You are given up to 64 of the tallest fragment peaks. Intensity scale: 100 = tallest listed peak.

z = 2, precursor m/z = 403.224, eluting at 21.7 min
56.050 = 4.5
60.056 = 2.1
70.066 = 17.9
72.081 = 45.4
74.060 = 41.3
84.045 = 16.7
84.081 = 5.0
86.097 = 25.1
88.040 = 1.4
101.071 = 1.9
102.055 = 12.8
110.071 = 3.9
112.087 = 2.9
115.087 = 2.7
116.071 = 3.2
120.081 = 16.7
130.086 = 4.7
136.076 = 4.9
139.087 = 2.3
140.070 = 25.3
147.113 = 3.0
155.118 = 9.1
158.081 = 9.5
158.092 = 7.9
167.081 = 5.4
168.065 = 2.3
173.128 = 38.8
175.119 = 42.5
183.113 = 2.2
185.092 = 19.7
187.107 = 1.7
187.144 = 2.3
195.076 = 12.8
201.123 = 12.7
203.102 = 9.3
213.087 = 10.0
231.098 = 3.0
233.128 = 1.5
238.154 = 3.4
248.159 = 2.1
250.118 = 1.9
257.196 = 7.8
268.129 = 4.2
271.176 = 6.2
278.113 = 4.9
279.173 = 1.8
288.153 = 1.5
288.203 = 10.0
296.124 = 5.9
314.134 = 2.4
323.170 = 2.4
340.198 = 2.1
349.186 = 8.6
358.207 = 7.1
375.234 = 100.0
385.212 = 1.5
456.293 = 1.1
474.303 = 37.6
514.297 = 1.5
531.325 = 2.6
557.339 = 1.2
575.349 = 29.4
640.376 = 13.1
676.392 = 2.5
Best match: ETTVSLR (confident, 99%)
Modifications: none
Molecular formula: C33H60N10O13
Theoretical neutral mass: 804.4341 Da
Matched intensity: 68%
Identified fragments:
56.050 = 4.5 "none"
60.056 = 2.1 "none"
70.066 = 17.9 "none"
72.081 = 45.4 "V immonium"
74.060 = 41.3 "T immonium"
84.045 = 16.7 "E-H2O immonium"
84.081 = 5.0 "none"
86.097 = 25.1 "L/I immonium"
88.040 = 1.4 "none"
101.071 = 1.9 "none"
102.055 = 12.8 "a1"
110.071 = 3.9 "none"
112.087 = 2.9 "R-NH3 immonium"
115.087 = 2.7 "none"
116.071 = 3.2 "none"
120.081 = 16.7 "none"
130.086 = 4.7 "none"
136.076 = 4.9 "none"
139.087 = 2.3 "none"
140.070 = 25.3 "none"
147.113 = 3.0 "none"
155.118 = 9.1 "none"
158.081 = 9.5 "none"
158.092 = 7.9 "y1-NH3"
167.081 = 5.4 "none"
168.065 = 2.3 "none"
173.128 = 38.8 "int. TV-CO"
175.119 = 42.5 "y1"
183.113 = 2.2 "int. TV-H2O"
185.092 = 19.7 "none"
187.107 = 1.7 "int. VS"
187.144 = 2.3 "none"
195.076 = 12.8 "none"
201.123 = 12.7 "int. TV"
203.102 = 9.3 "a2"
213.087 = 10.0 "b2-H2O"
231.098 = 3.0 "b2"
233.128 = 1.5 "none"
238.154 = 3.4 "none"
248.159 = 2.1 "none"
250.118 = 1.9 "none"
257.196 = 7.8 "none"
268.129 = 4.2 "none"
271.176 = 6.2 "y2-NH3"
278.113 = 4.9 "none"
279.173 = 1.8 "y5-H2O++"
288.153 = 1.5 "int. TVS"
288.203 = 10.0 "y2"
296.124 = 5.9 "none"
314.134 = 2.4 "b3-H2O"
323.170 = 2.4 "none"
340.198 = 2.1 "none"
349.186 = 8.6 "none"
358.207 = 7.1 "y3-NH3"
375.234 = 100.0 "y3"
385.212 = 1.5 "none"
456.293 = 1.1 "y4-H2O"
474.303 = 37.6 "y4"
514.297 = 1.5 "none"
531.325 = 2.6 "none"
557.339 = 1.2 "y5-H2O"
575.349 = 29.4 "y5"
640.376 = 13.1 "none"
676.392 = 2.5 "y6"

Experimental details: Sample origin: Schistosoma mansoni. Sample conditions: material: male head; time: adult, 45 days after mouse infection; sex: male. Protease for the digest: trypsin.